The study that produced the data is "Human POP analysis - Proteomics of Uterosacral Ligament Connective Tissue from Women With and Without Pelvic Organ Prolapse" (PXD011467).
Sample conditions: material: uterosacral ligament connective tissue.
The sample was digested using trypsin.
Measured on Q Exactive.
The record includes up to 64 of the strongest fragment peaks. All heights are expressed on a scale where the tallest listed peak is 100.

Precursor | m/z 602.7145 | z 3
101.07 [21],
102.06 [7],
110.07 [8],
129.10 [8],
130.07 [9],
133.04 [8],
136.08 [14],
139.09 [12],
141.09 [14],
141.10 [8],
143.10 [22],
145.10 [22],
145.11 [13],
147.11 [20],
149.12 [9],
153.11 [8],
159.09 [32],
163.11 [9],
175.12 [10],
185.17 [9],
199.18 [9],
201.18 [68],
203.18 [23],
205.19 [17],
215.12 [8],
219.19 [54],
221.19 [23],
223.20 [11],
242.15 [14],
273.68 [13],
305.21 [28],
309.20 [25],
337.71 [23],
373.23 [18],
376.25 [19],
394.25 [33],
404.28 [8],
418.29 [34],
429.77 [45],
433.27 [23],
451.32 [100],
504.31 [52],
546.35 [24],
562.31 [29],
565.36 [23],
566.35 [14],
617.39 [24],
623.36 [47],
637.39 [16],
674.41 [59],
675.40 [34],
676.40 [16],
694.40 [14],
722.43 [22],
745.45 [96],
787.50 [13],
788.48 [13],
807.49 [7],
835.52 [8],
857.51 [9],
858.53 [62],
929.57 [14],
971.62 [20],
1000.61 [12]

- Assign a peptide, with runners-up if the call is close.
  1) [iTRAQ8plex]-AGALQLLLVGDK[iTRAQ8plex], near certain, 99%

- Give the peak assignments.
  451.32  y1
566.35  y2
623.36  y3
722.43  y4
835.52  y5
376.25  b1
433.27  b2
504.31  b3
617.39  b4
745.45  b5
858.53  b6
971.62  b7
242.15  GAL internal
101.07  immonium Q
305.21  whole tag

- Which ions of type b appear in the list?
  b1, b2, b3, b4, b5, b6 and b7.

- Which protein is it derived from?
  Phospholipid transfer protein (PLTP, P55058), residues 283 to 294.

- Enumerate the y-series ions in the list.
  y1, y2, y3, y4 and y5.

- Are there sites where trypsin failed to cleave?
  None were missed.